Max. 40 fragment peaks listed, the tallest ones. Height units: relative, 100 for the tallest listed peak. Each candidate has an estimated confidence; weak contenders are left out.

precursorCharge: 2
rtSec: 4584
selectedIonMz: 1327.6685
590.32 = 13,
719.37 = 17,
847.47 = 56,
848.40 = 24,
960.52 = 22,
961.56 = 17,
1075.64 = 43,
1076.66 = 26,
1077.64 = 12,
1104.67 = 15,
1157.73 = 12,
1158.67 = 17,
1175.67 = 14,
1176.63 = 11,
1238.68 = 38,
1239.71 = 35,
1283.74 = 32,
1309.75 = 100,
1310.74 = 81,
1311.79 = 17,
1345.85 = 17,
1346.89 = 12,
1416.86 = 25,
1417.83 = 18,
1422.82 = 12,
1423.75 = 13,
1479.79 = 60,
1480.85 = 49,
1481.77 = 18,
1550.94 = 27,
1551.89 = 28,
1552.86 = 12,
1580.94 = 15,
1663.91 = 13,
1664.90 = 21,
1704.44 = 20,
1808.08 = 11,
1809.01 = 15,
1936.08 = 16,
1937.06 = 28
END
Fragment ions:
590.32: y5
847.47: y8
960.52: y9
1075.64: y10
1238.68: y11
1309.75: y12
1422.82: y13
1479.79: y14
1550.94: y15
1663.91: y16
1104.67: b12
1175.67: b13
1345.85: b15
1416.86: b16
1808.08: b19
1157.73: b13-H2O
1158.67: b13-NH3
1551.89: a17
719.37: y6 or b8
1936.08: y19 or b21
848.40: y8 isotope
961.56: y9 isotope
1176.63: b13 isotope
1239.71: y11 isotope
1310.74: y12 isotope
1346.89: b15 isotope
1417.83: b16 isotope
1423.75: y13 isotope
1480.85: y14 isotope
1809.01: b19 isotope
Likeliest peptide: GYTGGLVAGSQLAGIAYDIGAEGWATR, 0.90
Mods: none | Calculated mass: 2653.3136 Da | Precursor mass error: +3.3 ppm | Cleavages seen: 10 of 26 | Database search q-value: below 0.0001

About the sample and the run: Sample species: Cutibacterium granulosum DSM 20700. Digested with trypsin. Instrument used: Orbitrap Fusion Lumos. Fragmentation used: CID. The fragment scans are low resolution (about ±0.5 m/z).